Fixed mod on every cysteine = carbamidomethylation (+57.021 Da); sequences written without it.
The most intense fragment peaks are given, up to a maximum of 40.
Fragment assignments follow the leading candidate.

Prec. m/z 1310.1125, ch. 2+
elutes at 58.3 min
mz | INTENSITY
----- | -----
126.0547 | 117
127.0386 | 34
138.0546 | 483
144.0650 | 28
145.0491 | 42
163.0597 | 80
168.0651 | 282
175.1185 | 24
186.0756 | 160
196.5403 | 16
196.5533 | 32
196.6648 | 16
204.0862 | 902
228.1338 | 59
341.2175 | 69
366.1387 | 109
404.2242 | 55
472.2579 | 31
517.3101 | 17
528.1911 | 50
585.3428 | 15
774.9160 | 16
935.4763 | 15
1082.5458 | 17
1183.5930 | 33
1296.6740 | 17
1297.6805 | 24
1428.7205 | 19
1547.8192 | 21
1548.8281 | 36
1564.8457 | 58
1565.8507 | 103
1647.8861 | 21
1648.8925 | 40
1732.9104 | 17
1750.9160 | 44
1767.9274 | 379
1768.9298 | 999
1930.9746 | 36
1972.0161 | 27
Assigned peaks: 175.1185 y1 | 404.2242 y3 | 517.3101 y4 | 228.1338 b2 | 341.2175 b3 | 472.2579 b4 | 585.3428 b5 | 138.0546 oxonium HexNAc fragment | 144.0650 oxonium HexNAc fragment | 168.0651 oxonium HexNAc-2H2O | 186.0756 oxonium HexNAc-H2O | 204.0862 oxonium HexNAc | 366.1387 oxonium HexHexNAc | 528.1911 oxonium Hex2HexNAc | 1564.8457 Y0 | 1767.9274 Y1 | 1565.8507 Y0 13C
Top candidate: LNLMLTFTN[Glycan:HexNAc2Hex4]ITQR
Probability correct: 0.90
Modified residues: an N-glycan of composition HexNAc2Hex4 on N9; Precursor mass error: -1.5 ppm; Explained intensity: 62%; Bond coverage: 7 of 12; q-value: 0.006; Observed mass: 2618.210 Da; Residues the ladder does not order: L1-N2, T6-N9, T11-Q12

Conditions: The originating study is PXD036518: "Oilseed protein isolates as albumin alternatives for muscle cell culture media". Sample conditions: organism: Glycine max; material: soybean protein isolate; extract: alkaline extraction, acid precipitation, soluble at pH 7.2, ultrafiltration 3 kDa. Proteins were cut into peptides with trypsin. Mass spectrometer Orbitrap Exploris 480, fragmentation HCD.